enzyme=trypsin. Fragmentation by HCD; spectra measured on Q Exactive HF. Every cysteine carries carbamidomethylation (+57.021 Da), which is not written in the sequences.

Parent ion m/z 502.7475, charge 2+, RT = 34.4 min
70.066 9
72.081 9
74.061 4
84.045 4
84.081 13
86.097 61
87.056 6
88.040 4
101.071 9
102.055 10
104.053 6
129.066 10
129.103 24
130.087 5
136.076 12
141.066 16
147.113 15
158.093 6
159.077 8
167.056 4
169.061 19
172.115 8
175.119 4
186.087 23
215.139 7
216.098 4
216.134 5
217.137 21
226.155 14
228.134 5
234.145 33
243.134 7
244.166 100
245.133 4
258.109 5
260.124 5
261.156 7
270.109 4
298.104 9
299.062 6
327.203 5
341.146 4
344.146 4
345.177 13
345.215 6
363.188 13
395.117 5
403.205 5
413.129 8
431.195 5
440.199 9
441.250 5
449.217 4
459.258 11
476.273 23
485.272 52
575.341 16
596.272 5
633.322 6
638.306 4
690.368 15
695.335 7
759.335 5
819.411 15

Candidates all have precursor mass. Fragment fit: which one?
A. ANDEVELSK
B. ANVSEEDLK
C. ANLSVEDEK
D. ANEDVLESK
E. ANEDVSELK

D, i.e. ANEDVLESK. The b and y ions that match come to 6 for A, 3 for B, 4 for C, 8 for D and 6 for E.

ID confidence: confident
Ion assignments: 72.08 imm. V, 84.05 imm. E-H2O, 84.08 imm. K-NH3, 86.10 imm. L/I, 87.06 imm. N, 88.04 imm. D, 102.06 imm. E, 129.10 y1-H2O, 130.09 y1-NH3, 147.11 y1, 158.09 a2, 169.06 b2-NH3, 186.09 b2, 216.13 y2-H2O, 234.15 y2, 298.10 b3-NH3, 344.15 EDV internal, 345.18 y3-H2O, 363.19 y3, 413.13 b4-NH3, 476.27 y4, 575.34 y5, 690.37 y6, 819.41 y7